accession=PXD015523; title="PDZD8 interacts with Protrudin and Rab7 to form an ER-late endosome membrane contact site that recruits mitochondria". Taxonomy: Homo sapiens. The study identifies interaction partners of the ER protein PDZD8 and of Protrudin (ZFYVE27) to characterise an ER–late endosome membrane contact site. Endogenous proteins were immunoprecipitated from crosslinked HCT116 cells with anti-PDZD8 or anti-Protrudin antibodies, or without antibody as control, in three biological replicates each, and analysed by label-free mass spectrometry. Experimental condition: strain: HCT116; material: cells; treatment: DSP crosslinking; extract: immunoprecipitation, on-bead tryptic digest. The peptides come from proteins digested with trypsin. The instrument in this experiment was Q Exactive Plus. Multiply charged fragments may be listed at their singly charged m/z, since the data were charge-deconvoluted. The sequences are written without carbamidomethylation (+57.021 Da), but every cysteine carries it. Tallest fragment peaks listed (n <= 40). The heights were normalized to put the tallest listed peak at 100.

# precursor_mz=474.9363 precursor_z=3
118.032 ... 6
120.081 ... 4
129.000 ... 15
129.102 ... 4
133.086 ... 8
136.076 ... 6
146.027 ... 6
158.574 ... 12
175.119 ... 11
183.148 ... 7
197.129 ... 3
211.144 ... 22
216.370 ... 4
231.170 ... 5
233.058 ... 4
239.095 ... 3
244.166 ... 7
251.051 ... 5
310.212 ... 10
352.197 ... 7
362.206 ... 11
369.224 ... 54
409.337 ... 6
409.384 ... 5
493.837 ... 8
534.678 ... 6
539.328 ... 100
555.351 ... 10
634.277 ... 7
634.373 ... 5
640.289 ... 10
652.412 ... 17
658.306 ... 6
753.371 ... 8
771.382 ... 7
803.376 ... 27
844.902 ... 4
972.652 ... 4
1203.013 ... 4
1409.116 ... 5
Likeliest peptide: LEGQETLLGLPPR - 0.90
Calculated mass: 1421.7878 Da
Bond coverage: 5 of 12
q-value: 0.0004
From protein: PDZ domain-containing protein 8 (PDZD8, Q8NEN9)
Position in protein: 907-919
Protein's organism: Homo sapiens
Neutral mass: 1421.787 Da
Peaks accounted for: 175.119 -> y1; 183.148 -> int. LP-28; 211.144 -> int. LP; 352.197 -> y3-17; 369.224 -> y3; 539.328 -> y5; 640.289 -> b6-18; 652.412 -> y6; 658.306 -> b6; 753.371 -> b7-18; 771.382 -> b7